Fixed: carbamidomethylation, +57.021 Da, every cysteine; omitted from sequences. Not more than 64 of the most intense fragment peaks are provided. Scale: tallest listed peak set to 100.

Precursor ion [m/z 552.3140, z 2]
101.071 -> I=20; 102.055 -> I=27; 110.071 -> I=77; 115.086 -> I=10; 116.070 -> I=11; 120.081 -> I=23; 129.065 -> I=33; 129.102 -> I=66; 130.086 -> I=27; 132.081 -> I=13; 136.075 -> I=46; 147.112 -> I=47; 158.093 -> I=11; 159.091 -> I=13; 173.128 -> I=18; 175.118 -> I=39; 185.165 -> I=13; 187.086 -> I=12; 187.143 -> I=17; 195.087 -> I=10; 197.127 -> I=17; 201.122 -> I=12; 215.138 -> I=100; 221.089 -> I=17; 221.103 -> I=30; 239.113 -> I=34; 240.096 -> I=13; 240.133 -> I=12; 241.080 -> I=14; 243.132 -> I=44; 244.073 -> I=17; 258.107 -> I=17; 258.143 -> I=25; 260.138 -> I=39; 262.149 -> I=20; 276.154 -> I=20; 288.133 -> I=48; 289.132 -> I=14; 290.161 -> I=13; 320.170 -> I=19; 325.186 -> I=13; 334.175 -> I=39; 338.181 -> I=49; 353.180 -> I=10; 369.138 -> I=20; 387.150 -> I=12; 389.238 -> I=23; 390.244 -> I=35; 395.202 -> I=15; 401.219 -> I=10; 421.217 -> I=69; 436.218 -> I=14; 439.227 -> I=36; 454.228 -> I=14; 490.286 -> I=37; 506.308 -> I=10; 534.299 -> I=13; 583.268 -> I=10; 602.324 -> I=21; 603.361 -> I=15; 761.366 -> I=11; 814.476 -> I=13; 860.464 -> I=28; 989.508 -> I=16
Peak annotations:
158.093 y1-NH3
159.091 imm(W)
175.118 y1
187.143 a2
197.127 b2-H2O
215.138 b2
401.219 b3
814.476 b7
Top candidate: TLWTAKLDR
Certainty: doubtful, 30%
Runners-up: something unlisted [leaning, 70%]

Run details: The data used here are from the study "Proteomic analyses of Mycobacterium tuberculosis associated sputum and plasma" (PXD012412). Organisms in this study: Mycobacterium tuberculosis and Homo sapiens. Protein cleavage by trypsin. How were the spectra acquired? On Q Exactive, using HCD.